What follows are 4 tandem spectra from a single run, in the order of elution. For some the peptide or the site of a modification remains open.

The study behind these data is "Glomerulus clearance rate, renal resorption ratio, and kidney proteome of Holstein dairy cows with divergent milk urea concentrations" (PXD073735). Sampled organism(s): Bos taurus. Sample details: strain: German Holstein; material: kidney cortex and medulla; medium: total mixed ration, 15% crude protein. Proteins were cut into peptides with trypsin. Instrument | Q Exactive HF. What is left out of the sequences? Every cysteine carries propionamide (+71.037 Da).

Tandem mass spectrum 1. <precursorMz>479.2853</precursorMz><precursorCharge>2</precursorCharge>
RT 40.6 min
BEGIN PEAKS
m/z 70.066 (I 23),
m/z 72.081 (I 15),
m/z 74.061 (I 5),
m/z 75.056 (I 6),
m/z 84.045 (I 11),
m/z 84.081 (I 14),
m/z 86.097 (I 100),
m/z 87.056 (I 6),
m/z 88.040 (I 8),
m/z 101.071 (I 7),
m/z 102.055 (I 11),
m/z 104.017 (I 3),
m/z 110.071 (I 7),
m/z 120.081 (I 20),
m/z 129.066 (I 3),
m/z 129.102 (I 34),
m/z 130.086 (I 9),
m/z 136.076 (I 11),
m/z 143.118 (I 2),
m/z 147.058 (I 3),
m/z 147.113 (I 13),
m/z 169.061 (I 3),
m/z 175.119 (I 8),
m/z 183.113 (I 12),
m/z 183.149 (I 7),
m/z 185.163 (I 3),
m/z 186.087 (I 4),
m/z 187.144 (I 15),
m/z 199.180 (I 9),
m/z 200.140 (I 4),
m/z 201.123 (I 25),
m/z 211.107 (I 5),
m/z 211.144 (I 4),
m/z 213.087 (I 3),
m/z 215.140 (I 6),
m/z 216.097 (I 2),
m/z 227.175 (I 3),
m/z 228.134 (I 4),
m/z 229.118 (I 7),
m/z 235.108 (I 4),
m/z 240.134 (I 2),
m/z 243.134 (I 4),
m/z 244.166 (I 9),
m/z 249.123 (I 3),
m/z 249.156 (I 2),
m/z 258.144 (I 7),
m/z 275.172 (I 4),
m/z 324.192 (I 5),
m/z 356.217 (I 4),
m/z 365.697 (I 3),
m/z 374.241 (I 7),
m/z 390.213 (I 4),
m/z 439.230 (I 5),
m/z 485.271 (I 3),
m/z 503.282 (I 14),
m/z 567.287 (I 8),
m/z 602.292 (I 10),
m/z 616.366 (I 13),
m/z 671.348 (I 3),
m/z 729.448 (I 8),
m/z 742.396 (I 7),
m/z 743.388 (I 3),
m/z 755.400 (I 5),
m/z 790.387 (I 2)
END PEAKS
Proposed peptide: EVLLEVQK
Match probability: 98%
Alternative assignments: -
PTMs: none
Precursor mass error: +1.9 ppm
Intensity explained: 60%
Protein match: Protein kinase C and casein kinase substrate in neurons 2 (PACSIN2, Q1RMR9)
Residues the ladder does not order: E1-V2
Interpreted peaks: 72.081 -> immonium V; 84.045 -> immonium E-H2O; 84.081 -> immonium K-NH3; 86.097 -> immonium L/I; 101.071 -> immonium Q; 102.055 -> a1; 129.102 -> y1-H2O; 130.086 -> y1-NH3; 147.113 -> y1; 199.180 -> internal-LL-CO; 200.140 -> internal-VQ-CO; 201.123 -> a2; 211.107 -> b2-H2O; 215.140 -> internal-LE-CO; 227.175 -> internal-LL; 228.134 -> internal-VQ; 229.118 -> b2; 243.134 -> internal-LE; 258.144 -> y2-NH3; 275.172 -> y2; 324.192 -> b3-H2O; 356.217 -> internal-LLE; 374.241 -> y3; 485.271 -> y4-H2O; 503.282 -> y4; 616.366 -> y5; 729.448 -> y6

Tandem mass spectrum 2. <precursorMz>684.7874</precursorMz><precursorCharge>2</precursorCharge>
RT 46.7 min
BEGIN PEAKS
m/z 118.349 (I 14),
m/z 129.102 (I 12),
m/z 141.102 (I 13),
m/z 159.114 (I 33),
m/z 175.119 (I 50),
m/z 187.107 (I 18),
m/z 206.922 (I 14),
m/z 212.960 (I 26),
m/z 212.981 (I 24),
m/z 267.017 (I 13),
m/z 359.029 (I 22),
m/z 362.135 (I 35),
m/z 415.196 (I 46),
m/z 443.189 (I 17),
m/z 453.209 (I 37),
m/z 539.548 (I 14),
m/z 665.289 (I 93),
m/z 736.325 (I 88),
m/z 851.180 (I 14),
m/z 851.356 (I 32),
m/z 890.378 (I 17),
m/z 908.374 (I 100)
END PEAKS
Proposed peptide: (pyro)-QYSVGDAPDYDR
Match probability: 99%
Alternative assignments: -
PTMs: cyclisation to pyroglutamate on the N-terminus
Precursor mass error: -2.0 ppm
Intensity explained: 69%
Residues the ladder does not order: Q1-S3, P8-D9, Y10-D11
Interpreted peaks: 159.114 -> internal-SV-CO; 175.119 -> y1; 187.107 -> internal-SV; 362.135 -> b3; 443.189 -> b4-H2O; 453.209 -> y3; 665.289 -> y5; 736.325 -> y6; 851.356 -> y7; 908.374 -> y8

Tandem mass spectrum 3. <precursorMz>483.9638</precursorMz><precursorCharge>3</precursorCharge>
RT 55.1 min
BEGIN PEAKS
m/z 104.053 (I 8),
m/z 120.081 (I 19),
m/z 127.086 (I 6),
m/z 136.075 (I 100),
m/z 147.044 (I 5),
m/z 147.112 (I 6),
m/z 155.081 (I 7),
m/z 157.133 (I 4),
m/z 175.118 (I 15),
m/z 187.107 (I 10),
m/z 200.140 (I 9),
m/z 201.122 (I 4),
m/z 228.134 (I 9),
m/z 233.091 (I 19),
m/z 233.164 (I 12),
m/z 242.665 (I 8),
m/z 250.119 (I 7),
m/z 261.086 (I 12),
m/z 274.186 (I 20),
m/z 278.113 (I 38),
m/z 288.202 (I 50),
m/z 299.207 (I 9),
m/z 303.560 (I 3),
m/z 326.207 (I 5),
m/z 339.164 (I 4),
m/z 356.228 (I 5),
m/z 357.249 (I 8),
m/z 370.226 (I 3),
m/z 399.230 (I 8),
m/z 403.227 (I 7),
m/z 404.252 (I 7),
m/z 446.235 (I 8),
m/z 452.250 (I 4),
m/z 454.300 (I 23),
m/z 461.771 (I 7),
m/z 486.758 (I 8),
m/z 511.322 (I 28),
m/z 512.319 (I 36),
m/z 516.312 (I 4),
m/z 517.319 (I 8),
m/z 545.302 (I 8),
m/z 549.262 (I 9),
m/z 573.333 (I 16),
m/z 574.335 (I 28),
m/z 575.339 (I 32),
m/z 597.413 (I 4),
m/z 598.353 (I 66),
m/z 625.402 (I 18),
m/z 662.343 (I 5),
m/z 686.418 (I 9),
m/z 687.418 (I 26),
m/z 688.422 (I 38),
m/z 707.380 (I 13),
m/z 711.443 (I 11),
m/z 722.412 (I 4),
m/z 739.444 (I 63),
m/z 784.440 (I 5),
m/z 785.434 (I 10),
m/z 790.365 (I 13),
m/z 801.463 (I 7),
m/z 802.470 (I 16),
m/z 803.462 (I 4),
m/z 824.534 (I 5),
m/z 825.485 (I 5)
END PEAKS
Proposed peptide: LREILNISGPPLK
Match probability: 99%
Alternative assignments: -
PTMs: none
Precursor mass error: -1.3 ppm
Intensity explained: 32%
Protein match: Cytosol aminopeptidase (LAP3, P00727)
Residues the ladder does not order: L1-E3, P11-L12
Interpreted peaks: 127.086 -> b2-NH3^2; 147.112 -> y1; 339.164 -> internal-SGPP; 356.228 -> y7^2; 357.249 -> y3; 370.226 -> b6^2; 399.230 -> b3; 454.300 -> y4; 461.771 -> b8-NH3^2; 511.322 -> y5; 512.319 -> b4; 517.319 -> y10-H2O^2; 598.353 -> y6; 625.402 -> b5; 711.443 -> y7; 722.412 -> b6-NH3; 739.444 -> b6; 825.485 -> y8

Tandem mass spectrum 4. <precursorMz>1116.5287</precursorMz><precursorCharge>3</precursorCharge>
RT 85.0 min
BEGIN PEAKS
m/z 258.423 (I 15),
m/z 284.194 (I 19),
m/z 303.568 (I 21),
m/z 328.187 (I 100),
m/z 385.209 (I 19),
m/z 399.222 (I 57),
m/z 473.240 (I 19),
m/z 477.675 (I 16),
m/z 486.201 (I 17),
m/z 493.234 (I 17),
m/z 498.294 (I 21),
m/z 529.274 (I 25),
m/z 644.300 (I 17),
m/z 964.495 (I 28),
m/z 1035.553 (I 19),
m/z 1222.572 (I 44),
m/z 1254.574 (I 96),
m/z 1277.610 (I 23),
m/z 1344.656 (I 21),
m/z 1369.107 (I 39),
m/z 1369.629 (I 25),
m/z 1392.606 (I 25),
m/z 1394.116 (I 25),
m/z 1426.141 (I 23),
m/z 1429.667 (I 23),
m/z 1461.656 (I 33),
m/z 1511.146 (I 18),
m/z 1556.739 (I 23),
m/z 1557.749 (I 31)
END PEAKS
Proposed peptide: VDIVAINDPFIDLHYMVYM(ox)FQYDSTHGK
Match probability: 75%
Alternative assignments: VDIVAINDPFIDLHYM(ox)VYMFQYDSTHGK (prob. 10%)
Positional isomers that this scan does not fully resolve.
Interpreted peaks (first sequence): 328.187 -> b3; 399.222 -> internal-DIVA; 473.240 -> internal-DPFI; 498.294 -> b5; 529.274 -> y5; 644.300 -> y6; 1222.572 -> y20-CH4SO^2; 1254.574 -> y20^2; 1369.107 -> y22^2; 1392.606 -> y11